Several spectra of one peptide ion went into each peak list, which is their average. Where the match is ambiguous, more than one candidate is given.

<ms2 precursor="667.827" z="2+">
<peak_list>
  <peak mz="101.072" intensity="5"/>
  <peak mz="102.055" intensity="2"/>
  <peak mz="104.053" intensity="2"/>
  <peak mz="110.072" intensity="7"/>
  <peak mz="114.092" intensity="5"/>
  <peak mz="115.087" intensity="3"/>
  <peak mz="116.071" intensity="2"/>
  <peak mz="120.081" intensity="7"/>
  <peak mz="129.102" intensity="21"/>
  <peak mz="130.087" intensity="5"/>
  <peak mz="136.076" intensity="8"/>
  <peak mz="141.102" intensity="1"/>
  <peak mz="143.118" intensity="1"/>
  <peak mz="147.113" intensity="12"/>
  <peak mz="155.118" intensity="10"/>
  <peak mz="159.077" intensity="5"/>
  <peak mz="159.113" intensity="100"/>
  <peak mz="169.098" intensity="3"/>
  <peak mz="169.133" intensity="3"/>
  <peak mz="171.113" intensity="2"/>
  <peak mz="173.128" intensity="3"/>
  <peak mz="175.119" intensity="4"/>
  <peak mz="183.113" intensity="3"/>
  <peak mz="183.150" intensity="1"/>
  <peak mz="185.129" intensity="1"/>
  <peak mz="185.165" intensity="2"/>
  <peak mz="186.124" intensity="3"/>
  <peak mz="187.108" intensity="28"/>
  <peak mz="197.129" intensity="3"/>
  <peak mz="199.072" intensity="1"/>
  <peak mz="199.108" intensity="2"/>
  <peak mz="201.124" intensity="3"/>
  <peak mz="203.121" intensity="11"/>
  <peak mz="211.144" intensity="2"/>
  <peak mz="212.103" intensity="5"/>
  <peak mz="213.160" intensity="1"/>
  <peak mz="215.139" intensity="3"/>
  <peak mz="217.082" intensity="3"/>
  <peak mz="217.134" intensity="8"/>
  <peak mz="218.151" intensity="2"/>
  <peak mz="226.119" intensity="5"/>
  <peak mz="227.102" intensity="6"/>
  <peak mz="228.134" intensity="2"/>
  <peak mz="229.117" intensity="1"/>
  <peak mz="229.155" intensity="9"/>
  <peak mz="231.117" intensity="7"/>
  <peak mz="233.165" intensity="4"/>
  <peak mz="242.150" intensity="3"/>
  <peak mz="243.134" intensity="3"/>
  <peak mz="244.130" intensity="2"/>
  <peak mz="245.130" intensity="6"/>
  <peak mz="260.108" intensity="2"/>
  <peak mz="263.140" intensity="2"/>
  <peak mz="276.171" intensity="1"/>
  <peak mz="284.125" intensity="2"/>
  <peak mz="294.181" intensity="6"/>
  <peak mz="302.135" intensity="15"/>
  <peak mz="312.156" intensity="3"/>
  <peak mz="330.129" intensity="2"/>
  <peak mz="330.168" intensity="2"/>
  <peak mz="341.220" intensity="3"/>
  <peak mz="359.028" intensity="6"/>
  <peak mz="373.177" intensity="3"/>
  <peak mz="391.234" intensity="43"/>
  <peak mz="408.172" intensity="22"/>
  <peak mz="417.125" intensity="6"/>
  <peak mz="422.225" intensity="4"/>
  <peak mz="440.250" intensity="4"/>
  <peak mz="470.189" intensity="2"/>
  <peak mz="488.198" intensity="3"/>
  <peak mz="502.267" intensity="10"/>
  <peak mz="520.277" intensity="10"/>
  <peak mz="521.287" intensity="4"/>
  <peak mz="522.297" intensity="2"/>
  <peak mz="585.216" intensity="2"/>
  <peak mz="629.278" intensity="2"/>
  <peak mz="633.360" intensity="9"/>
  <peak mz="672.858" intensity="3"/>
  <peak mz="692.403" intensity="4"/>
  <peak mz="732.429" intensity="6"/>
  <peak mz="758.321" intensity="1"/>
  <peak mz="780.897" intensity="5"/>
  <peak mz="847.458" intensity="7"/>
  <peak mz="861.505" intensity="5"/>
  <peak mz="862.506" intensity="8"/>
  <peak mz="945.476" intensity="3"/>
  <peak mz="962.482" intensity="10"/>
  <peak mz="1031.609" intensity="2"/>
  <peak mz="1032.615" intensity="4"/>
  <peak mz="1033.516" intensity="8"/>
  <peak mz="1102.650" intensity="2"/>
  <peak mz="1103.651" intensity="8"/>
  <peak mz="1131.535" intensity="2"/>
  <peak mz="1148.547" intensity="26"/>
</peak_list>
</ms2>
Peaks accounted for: y1 (147.113) | y2 (294.181) | y3 (391.234) | y4 (520.277) | y5 (633.360) | y6 (732.429) | y7 (847.458) | y8 (962.482) | y9 (1033.516) | y10 (1148.547) | b2 (187.108) | b3 (302.135) | b5 (488.198) | y1-H2O (129.102) | y1-NH3 (130.087) | y2-H2O (276.171) | y4-H2O (502.267) | b2-H2O (169.098) | b3-H2O (284.125) | b5-H2O (470.189) | b6-H2O (585.216) | a2 (159.113) | internal VI-CO (185.165) | internal EP-CO (199.108) | internal VI (213.160) | internal IE-CO (215.139) | internal PF-CO (217.134) | internal EP (227.102) | internal IE (243.134) | internal PF (245.130) | internal DDV (330.129) | internal DADD (417.125) | imm E (102.055) | imm F (120.081) | y4 iso1 (521.287) | y4 iso2 (522.297)
Potential peptides:
* SVDADDVIEPFK (99%)
Elemental formula: C59H91N13O22
Calculated mass: 1333.6402 Da
Explained intensity: 62%
Backbone bonds with an ion: 10 of 11
Residues whose order the peaks leave open: S1-V2

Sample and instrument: Organism: Escherichia coli. For these spectra the fragmentation method was HCD.